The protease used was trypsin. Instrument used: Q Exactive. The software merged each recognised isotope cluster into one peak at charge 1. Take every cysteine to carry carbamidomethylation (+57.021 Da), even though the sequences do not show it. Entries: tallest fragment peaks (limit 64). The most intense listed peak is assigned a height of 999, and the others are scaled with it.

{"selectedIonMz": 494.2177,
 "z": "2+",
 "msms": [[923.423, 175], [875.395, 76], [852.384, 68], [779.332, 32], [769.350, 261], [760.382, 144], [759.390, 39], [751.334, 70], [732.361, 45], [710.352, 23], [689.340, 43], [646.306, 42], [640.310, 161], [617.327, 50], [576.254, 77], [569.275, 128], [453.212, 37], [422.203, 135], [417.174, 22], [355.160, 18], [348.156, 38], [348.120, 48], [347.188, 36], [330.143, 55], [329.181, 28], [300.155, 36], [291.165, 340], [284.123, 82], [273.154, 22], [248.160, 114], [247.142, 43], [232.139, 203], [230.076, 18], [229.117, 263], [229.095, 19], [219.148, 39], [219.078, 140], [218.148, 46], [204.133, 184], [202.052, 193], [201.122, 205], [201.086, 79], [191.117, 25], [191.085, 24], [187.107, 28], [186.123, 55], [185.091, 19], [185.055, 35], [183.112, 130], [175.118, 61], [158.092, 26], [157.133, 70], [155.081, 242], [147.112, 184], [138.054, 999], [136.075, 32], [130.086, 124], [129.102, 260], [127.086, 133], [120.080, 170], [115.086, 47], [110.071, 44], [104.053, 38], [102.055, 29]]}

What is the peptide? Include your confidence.
AM[+15.9949]EAFMSGK
Match probability: 0.99

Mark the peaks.
102.055 Imm-E, 104.053 Imm-M, 120.080 Imm-F, 129.102 y1-H2O, 130.086 y1-NH3, 147.112 y1, 155.081 b2-CH4SO, 186.123 y2-H2O, 187.107 y2-NH3, 191.085 a2, 204.133 y2, 219.078 b2, 273.154 y3-H2O, 284.123 b3-CH4SO, 291.165 y3, 330.143 int. EAF-H2O, 348.120 b3, 348.156 int. EAF, 355.160 b4-CH4SO, 422.203 y4, 569.275 y5, 640.310 y6, 751.334 y7-H2O, 769.350 y7, 852.384 y8-CH4SO

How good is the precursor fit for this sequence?
The mass error is +0.7 ppm, as the calculated m/z is 494.2173.